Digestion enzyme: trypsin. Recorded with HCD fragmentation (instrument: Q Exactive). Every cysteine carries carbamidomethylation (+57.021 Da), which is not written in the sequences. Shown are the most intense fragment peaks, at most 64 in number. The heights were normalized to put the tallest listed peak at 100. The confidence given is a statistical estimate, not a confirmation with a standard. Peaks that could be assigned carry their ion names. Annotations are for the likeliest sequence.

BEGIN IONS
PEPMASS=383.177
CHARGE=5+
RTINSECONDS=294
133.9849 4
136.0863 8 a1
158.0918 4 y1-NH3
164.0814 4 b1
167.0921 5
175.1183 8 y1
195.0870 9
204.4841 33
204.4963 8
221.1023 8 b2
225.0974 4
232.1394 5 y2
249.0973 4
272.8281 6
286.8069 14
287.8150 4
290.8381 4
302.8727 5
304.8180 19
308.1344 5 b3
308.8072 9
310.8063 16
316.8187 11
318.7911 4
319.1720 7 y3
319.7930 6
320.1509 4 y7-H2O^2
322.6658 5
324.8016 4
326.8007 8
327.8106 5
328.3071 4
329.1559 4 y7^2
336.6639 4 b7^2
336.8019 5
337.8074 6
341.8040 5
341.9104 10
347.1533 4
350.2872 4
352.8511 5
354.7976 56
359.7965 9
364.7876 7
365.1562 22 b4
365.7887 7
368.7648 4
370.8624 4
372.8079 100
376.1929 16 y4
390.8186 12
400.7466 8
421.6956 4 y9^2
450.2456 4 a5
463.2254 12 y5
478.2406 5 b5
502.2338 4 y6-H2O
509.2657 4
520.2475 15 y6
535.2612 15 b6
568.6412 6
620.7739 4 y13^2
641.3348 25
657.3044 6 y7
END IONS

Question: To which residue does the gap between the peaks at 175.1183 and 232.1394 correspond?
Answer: The residue matching the gap of 57.0211 is glycine (G), residue mass 57.0215.

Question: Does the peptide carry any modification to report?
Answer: Yes, report an acetaldehyde adduct on the N-terminus.

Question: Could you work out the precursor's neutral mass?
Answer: Mass (neutral) 1910.849 Da, computed as (m/z − 1.00728) × 5.

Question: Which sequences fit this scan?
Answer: (+26)-HGSGLGHSSSHGQHGSGSGR (85%)